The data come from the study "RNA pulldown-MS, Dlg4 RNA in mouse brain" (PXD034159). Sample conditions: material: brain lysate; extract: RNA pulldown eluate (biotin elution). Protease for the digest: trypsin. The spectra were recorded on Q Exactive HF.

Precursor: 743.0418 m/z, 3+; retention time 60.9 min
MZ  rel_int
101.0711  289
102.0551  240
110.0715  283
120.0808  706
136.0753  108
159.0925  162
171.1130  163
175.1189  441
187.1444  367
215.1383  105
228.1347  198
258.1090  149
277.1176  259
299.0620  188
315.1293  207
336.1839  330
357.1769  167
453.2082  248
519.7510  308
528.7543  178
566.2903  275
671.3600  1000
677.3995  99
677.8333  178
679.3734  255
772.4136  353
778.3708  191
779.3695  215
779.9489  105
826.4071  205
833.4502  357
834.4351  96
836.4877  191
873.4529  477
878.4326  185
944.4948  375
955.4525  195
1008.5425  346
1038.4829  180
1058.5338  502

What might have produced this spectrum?
N[+0.9840]SLHLLM[+15.9949]ETLNATTPHYVR
Probability correct: 95%
Also possible: none in contention

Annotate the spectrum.
671.3600 (y5), 1058.5338 (y9), 873.4529 (y7), 175.1189 (y1), 944.4948 (y8), 187.1444 (internal TL-CO), 772.4136 (y6), 336.1839 (y5++), 519.7510 (b9-H2O++), 110.0715 (Imm-H), 566.2903 (b5), 679.3734 (b6), 453.2082 (b4), 102.0551 (Imm-E), 826.4071 (b7), 228.1347 (internal LN), 955.4525 (b8), 1038.4829 (b9-H2O), 528.7543 (b9++), 677.8333 (b12++), 136.0753 (Imm-Y), 215.1383 (internal TL)

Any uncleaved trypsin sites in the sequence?
Missed sites: 0.

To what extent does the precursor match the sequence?
The deviation from the calculated m/z of 743.0440 is -3.0 ppm.

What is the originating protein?
Unconventional myosin-Va (Myo5a, Q99104), residues 641 to 659.

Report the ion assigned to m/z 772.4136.
Ion y6 is the peak at m/z 772.4136: the last 6 residues (TPHYVR), charge 1+.